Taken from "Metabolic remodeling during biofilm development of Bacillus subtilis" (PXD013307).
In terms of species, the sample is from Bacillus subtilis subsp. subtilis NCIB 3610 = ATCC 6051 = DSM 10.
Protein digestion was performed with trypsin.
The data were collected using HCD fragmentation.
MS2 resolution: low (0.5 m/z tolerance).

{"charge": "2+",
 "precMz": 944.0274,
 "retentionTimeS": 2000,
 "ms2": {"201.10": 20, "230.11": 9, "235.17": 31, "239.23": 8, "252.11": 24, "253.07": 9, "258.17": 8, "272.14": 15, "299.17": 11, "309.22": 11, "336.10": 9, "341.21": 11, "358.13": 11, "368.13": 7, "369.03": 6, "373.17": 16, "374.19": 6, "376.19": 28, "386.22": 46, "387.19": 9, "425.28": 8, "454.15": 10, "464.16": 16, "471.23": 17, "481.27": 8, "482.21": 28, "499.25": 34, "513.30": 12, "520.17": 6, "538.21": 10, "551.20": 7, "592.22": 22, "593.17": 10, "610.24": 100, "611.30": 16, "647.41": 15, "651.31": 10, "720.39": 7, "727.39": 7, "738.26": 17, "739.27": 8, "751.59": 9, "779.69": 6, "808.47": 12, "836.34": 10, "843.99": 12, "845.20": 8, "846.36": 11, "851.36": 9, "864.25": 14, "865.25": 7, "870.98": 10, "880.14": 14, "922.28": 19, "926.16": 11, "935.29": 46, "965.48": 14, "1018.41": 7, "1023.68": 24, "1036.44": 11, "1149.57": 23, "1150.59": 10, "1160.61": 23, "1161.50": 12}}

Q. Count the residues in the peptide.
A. 17 residues.

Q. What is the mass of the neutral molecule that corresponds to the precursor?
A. It comes to 1886.040 Da, via (m/z − 1.00728) × 2.

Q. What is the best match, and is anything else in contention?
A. SLANIIDHTALKPHTQK
Certainty: 99%
Competing matches: none

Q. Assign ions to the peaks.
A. {"610.24": "y5", "386.22": "b4", "935.29": "parent-H2O++", "499.25": "b5", "376.19": "y3", "482.21": "b5-NH3", "1023.68": "y9", "1160.61": "y10", "1149.57": "b11", "201.10": "b2", "738.26": "y6", "471.23": "a5", "611.30": "y5 13C", "272.14": "b3", "965.48": "b9", "1161.50": "y10 13C", "843.99": "y15++", "513.30": "y4", "808.47": "y14++", "358.13": "a4 or y3-H2O", "846.36": "b8-H2O", "1036.44": "b10", "870.98": "b16++", "1150.59": "b11 13C", "751.59": "y13++", "387.19": "b4 13C", "851.36": "y7", "481.27": "b5-H2O", "739.27": "y6 13C", "368.13": "b4-H2O", "720.39": "y6-H2O", "727.39": "b7", "1018.41": "b10-H2O"}

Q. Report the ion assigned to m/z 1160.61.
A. m/z 1160.61 is labelled y10, which refers to the last 10 residues (HTALKPHTQK), charge 1+.

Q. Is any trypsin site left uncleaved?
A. Missed cleavages: none.